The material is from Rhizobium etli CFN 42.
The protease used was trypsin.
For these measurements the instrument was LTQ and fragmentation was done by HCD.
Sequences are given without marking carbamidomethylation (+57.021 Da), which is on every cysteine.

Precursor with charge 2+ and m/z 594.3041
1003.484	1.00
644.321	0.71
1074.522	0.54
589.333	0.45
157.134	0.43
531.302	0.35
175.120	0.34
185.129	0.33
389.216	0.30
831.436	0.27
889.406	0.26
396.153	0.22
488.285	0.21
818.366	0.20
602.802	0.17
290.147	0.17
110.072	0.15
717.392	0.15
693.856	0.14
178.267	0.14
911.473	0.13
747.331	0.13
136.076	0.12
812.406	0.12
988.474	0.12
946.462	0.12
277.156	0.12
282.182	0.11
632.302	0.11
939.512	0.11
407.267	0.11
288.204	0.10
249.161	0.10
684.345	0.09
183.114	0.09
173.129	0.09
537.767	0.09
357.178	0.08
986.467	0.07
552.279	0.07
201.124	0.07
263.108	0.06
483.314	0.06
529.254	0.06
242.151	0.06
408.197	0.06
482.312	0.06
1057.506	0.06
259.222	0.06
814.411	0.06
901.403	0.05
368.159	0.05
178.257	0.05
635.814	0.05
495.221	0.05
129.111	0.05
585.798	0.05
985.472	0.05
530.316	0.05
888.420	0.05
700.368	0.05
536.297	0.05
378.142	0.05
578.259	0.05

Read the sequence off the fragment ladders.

The 2+ precursor at m/z 594.3041 corresponds to a neutral mass of 1186.594 Da.

For the y series, read from the C-terminus and start from water plus a proton (19.018):
y1 175.120: +156.102 = R
y2 290.147: +115.027 = D
y3 389.216: +99.069 = V
y4 488.285: +99.069 = V
y5 589.333: +101.048 = T
y6 717.392: +128.059 = Q
y7 831.436: +114.044 = N
y8 946.462: +115.026 = D
y9 1003.484: +57.022 = G
y10 1074.522: +71.038 = A
Whole peptide (MH+) minus the last y ion: 113.08 = L/I

For the b series, read from the N-terminus and start from a proton (1.007):
b2 185.129: +184.122 = possibly A + L/I
b3 242.151: +57.022 = G
b4 357.178: +115.027 = D

Answer: the peptide is IAGDNQTVVDR, with calculated mass 1186.594 Da. Note that the steps do not separate L from I.

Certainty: very strong
Annotated peaks: 157.134: a2, 173.129: internal-TV-28, 175.120: y1, 183.114: internal-TV-18, 185.129: b2, 201.124: internal-TV, 242.151: b3, 290.147: y2, 357.178: b4, 389.216: y3, 488.285: y4, 529.254: y10-17^2, 537.767: y10^2, 585.798: prec-17^2, 589.333: y5, 700.368: y6-17, 717.392: y6, 814.411: y7-17, 831.436: y7, 946.462: y8, 985.472: y9-18, 986.467: y9-17, 1003.484: y9, 1074.522: y10